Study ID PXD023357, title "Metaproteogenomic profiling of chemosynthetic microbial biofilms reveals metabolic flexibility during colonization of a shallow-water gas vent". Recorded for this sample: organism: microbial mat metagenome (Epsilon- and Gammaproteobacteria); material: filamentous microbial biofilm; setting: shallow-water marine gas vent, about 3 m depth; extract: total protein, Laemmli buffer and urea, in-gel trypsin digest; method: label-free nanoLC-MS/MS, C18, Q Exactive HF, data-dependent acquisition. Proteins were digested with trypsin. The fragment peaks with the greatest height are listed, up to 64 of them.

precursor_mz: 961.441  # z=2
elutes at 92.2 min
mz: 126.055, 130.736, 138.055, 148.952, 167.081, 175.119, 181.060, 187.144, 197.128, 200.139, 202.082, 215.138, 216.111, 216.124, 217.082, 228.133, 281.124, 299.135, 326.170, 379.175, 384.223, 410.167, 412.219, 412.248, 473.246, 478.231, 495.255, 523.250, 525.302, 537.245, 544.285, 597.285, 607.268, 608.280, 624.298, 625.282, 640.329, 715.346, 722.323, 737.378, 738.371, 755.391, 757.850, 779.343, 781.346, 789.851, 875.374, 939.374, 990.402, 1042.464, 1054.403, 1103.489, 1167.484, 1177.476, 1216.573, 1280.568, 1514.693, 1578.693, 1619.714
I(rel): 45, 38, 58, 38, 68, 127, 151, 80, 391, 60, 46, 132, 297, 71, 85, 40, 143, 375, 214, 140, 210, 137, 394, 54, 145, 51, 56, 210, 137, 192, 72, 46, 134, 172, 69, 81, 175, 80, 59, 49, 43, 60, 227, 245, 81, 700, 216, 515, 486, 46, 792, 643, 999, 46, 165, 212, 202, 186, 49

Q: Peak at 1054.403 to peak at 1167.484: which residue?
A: It works out to 113.081, which fits leucine or isoleucine (L/I) (residue mass 113.084).

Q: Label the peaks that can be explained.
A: 175.119 (y1) | 379.175 (y3) | 537.245 (y5) | 608.280 (y6) | 722.323 (y7) | 779.343 (y8) | 939.374 (y9) | 1054.403 (y10) | 1167.484 (y11) | 1280.568 (y12) | 1578.693 (y15) | 789.851 (y15^2) | 215.138 (b2) | 755.391 (b7) | 473.246 (y5-CH4SO) | 544.285 (y6-CH4SO) | 715.346 (y8-CH4SO) | 875.374 (y9-CH4SO) | 990.402 (y10-CH4SO) | 1103.489 (y11-CH4SO) | 1216.573 (y12-CH4SO) | 1514.693 (y15-CH4SO) | 757.850 (y15-CH4SO^2) | 197.128 (b2-H2O) | 326.170 (b3-H2O) | 624.298 (b6-H2O) | 625.282 (b6-NH3) | 737.378 (b7-H2O) | 738.371 (b7-NH3) | 187.144 (a2) | 200.139 (int NI-CO) | 202.082 (int SN) | 228.133 (int NI) | 281.124 (int PSN-H2O) | 299.135 (int PSN) | 412.219 (int PSNI) | 525.302 (int PSNIL) | 640.329 (int PSNILD)

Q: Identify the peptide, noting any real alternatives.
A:
#1 LTEPSNILDC[Carbamidomethyl]GNAGTGM[Oxidation]R | 0.99